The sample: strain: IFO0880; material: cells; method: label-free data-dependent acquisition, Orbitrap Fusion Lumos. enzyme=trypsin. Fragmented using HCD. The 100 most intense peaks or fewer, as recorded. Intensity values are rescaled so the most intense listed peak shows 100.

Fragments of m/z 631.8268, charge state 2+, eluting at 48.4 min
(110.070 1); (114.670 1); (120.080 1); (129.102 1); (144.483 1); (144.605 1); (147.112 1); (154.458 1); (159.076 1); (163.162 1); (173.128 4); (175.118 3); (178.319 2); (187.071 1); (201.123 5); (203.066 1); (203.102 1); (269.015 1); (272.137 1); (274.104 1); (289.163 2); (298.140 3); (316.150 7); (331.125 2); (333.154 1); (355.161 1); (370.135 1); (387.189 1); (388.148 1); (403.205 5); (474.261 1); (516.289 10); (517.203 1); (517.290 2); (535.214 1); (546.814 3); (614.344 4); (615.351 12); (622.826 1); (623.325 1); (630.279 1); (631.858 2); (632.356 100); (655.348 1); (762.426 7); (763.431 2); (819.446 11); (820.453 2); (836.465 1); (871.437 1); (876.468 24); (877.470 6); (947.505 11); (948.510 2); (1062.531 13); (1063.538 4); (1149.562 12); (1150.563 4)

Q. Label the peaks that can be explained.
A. 175.118 y1 +R, 289.163 y2 +N, 403.205 y3 +N, 516.289 y4 +L, 615.351 y5 +V, 762.426 y6 +F, 819.446 y7 +G, 876.468 y8 +G, 947.505 y9 +A, 474.261 y9^2, 1062.531 y10 +D, 1149.562 y11 +S, 201.123 b2 +IS, 316.150 b3 +D, 387.189 b4 +A, 272.137 y2-NH3, 298.140 b3-H2O, 173.128 a2, 622.826 precursor-H2O^2, 159.076 int DA-CO, 187.071 int DA, 203.066 int SD, 274.104 int SDA, 331.125 int SDAG, 333.154 int AGGF, 120.080 F immonium, 517.290 y4 iso1, 623.325 precursor-H2O^2 iso1, 763.431 y6 iso1, 820.453 y7 iso1, 877.470 y8 iso1, 948.510 y9 iso1, 1063.538 y10 iso1, 1150.563 y11 iso1

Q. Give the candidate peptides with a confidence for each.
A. ISDAGGFVLNNR (prob. 99%)

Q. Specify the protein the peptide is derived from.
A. Protein phosphatase 2C (Rt10032_c07g3048, A0A511KF83, Rhodotorula toruloides), residues 421 to 432; the same sequence is also encoded elsewhere (other genes: 3).

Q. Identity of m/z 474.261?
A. The peak at m/z 474.261 is y9^2: the last 9 residues (AGGFVLNNR), charge 2+.